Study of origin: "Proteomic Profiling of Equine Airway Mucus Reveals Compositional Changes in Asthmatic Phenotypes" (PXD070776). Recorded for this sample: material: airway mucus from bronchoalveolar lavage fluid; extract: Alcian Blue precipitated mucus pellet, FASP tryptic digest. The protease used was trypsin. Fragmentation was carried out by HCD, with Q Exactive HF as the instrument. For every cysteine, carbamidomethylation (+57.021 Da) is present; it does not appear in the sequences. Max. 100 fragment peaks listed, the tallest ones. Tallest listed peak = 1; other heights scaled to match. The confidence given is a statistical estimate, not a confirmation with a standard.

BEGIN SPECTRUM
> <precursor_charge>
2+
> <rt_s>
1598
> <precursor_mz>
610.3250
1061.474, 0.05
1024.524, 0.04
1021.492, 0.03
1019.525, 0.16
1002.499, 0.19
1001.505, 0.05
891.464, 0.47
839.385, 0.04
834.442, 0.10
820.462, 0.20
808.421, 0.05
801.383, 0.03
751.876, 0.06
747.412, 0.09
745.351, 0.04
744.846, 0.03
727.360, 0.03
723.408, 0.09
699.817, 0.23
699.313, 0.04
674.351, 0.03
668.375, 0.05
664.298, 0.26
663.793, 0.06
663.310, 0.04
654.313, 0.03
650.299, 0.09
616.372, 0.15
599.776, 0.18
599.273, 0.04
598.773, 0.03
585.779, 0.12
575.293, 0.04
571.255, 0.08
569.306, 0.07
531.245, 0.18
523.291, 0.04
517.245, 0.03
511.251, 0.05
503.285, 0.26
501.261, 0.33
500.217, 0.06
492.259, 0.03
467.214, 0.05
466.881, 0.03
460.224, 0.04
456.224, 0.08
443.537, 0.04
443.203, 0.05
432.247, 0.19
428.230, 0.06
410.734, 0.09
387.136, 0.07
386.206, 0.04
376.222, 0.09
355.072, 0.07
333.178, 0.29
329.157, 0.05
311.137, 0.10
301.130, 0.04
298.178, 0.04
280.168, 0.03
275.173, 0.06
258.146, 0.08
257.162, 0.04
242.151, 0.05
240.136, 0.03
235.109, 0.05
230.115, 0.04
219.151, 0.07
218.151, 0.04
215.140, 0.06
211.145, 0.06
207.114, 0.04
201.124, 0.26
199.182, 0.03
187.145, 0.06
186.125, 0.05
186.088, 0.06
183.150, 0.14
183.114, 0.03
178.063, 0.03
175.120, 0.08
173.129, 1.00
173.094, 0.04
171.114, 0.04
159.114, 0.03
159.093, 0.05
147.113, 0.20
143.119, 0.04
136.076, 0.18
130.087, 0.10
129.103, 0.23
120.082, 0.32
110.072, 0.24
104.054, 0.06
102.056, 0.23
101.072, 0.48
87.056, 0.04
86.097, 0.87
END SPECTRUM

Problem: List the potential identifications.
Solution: SLQGSMLAVGEK, 99%

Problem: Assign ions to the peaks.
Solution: 147.11 [y1]; 333.18 [y3]; 432.25 [y4]; 503.29 [y5]; 616.37 [y6]; 747.41 [y7]; 834.44 [y8]; 891.46 [y9]; 1019.53 [y10]; 201.12 [b2]; 386.21 [b4]; 129.10 [y1-18]; 130.09 [y1-17]; 258.15 [y2-18]; 1001.51 [y10-18]; 1002.50 [y10-17]; 501.26 [y10-18(2+)]; 183.11 [b2-18]; 173.13 [a2]; 143.12 [internal AV-28]; 171.11 [internal AV]; 186.09 [internal QG]; 242.15 [internal LQ]; 86.10 [imm(L/I)]; 101.07 [imm(Q)]; 102.06 [imm(E)]; 104.05 [imm(M)]

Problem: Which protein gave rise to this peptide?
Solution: Pulmonary surfactant-associated protein A (SFTPA1, Q95L88), residues 126 to 137.

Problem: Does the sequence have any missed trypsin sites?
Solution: There are none.